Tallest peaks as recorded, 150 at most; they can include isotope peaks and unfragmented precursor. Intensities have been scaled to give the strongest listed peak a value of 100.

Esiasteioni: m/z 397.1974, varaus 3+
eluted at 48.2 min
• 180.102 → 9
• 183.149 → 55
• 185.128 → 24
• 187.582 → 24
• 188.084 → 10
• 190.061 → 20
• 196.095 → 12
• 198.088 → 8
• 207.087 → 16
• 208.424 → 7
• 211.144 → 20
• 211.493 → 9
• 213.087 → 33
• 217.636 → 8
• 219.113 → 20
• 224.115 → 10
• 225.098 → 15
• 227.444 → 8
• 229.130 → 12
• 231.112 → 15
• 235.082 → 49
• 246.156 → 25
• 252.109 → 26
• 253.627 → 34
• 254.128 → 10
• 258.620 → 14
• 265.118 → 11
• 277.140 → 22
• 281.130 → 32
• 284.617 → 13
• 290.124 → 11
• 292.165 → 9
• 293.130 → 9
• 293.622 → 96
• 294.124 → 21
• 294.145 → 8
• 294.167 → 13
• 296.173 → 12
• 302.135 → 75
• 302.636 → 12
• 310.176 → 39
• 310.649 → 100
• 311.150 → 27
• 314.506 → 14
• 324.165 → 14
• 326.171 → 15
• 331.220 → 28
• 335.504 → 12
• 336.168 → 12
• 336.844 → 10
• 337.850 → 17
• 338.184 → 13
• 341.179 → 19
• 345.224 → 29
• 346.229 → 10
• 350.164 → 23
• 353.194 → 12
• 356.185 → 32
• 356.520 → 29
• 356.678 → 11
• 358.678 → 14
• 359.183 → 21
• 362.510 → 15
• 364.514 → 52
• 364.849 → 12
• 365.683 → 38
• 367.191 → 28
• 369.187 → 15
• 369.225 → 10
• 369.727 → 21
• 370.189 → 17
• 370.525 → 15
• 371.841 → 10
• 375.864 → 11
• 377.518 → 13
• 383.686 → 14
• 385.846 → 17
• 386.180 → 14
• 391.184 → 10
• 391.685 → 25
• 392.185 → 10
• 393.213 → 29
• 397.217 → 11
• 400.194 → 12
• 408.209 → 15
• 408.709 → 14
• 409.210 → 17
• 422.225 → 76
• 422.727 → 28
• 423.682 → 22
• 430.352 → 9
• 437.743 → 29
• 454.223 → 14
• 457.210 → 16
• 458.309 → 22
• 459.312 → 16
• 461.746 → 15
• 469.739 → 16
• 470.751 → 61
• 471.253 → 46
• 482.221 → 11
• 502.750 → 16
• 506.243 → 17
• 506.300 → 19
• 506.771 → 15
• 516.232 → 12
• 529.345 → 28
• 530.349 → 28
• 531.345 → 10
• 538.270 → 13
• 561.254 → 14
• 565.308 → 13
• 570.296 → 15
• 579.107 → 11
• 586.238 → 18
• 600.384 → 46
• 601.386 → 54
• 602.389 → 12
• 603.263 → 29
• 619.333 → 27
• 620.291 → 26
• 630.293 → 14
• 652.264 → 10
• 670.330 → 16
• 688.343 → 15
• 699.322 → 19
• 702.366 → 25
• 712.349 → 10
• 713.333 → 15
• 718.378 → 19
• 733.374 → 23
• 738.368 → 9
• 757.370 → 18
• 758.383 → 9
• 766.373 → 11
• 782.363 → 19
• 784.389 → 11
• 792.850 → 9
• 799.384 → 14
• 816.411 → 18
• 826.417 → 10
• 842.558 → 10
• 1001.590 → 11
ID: NHRPDIM[Oxidation]YK
ID confidence: high, 99%
Calculated monoisotopic mass: 1188.5710 Da | Mass error: -0.5 ppm | Cleavages seen: 6 of 8 | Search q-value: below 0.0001 | Protein's organism: Chlorobaculum tepidum
Peak labels:
196.095 → b_3-NH3²⁺
224.115 → a_2
235.082 → b_2-NH3
252.109 → b_2
277.140 → y_4-NH3²⁺
292.165 → y_2-H2O
302.135 → b_5-NH3²⁺
302.636 → b_5-NH3²⁺ isotope
310.176 → y_2
310.649 → b_5²⁺
311.150 → b_5²⁺ isotope
326.171 → internal PDI
358.678 → b_6-NH3²⁺
359.183 → y_8³⁺
367.191 → b_6²⁺
369.187 → internal RPD
375.864 → prec-CH4SO³⁺
391.184 → b_3-NH3
391.685 → y_6²⁺
392.185 → y_6²⁺ isotope
393.213 → y_3-CH4SO
408.209 → b_3
437.743 → y_7-CH4SO²⁺
457.210 → y_3
469.739 → y_7²⁺
506.243 → internal HRPD
506.300 → y_4-CH4SO
538.270 → y_8²⁺
570.296 → y_4
603.263 → b_5-NH3
620.291 → b_5
718.378 → y_6-CH4SO
733.374 → b_6
816.411 → b_7-CH4SO
Likely interfering peptide: GGM[Oxidation]TSHAALVAR, charge 3, m/z 396.20; its peaks: y_2 246.156, y_3 345.224, y_4 458.309, y_5 529.345, y_6 600.384

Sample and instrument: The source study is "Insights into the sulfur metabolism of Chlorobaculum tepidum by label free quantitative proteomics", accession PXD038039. The sample comes from Chlorobaculum tepidum TLS. Protease used: trypsin. These are HCD spectra.